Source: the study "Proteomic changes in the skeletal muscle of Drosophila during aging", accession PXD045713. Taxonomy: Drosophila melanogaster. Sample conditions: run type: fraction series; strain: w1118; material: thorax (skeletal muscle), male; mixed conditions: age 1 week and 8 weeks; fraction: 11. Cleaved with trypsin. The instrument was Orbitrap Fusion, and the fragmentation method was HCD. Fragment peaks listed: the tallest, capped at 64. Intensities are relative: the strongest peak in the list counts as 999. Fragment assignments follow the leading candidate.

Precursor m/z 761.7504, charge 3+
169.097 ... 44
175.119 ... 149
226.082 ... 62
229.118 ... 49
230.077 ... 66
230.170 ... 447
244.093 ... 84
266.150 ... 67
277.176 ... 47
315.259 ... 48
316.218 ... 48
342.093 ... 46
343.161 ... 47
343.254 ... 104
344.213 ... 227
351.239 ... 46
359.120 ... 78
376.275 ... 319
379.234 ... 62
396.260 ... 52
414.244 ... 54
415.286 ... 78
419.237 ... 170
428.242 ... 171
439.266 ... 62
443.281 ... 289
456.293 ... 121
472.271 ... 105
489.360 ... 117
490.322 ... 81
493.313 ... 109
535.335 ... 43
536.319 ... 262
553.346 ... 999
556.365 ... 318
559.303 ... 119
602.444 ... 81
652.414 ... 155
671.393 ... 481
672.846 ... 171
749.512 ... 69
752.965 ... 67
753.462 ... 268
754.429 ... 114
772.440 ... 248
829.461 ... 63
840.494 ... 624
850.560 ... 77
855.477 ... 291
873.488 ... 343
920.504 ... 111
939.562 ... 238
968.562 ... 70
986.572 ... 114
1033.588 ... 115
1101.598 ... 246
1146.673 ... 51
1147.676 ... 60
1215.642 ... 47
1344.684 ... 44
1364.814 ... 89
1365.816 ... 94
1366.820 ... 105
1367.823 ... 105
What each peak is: y1 +R = 175.119, y4 +PAI = 456.293, y5 +P = 553.346, y5++ = 277.176, y6 +V = 652.414, y7 +T = 753.462, y8 +S = 840.494, y9 +V = 939.562, b1 +[+229.1629]-N = 344.213, b2 +V = 443.281, b3 +I = 556.365, b4 +D = 671.393, b5 +T = 772.440, b6 +T = 873.488, b7 +L = 986.572, b8 +D = 1101.598, b9 +N = 1215.642, b10 +E = 1344.684, y4-NH3 = 439.266, y5-NH3 = 536.319, b5-H2O = 754.429, b6-H2O = 855.477, b7-H2O = 968.562, a1 = 316.218, a2 = 415.286, internal PA = 169.097, internal NE-H2O = 226.082, internal ID = 229.118, internal DN = 230.077, internal NE = 244.093, internal PPA = 266.150, internal LDN = 343.161, internal DNE = 359.120, internal PPAI = 379.234, intact tag = 230.170
Suggested sequence: [+229.1629]-NVIDTTLDNEVSTVPPAIR
Certainty: very high
Chemical formula: C96[13C]4H168N25[15N]O34
Calculated monoisotopic mass: 2282.2321 Da
Error: -1.2 ppm
Cleavages seen: 16 of 18
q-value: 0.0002
From protein: Succinate dehydrogenase [ubiquinone] flavoprotein subunit, mitochondrial (SdhA, Q94523)
Protein's organism: Drosophila melanogaster
Measured neutral mass: 2282.229 Da
Order taken from the database: P16-I18
Likely interfering peptide: [+229.1629]-NQSLTFLIK[+229.1629]/2 at m/z 761.47, with y1 = 376.275, b2 = 472.271, y2 = 489.360, b3 = 559.303, y3 = 602.444, y4 = 749.512, y5 = 850.560, b6 = 920.504, b7 = 1033.588, b8 = 1146.673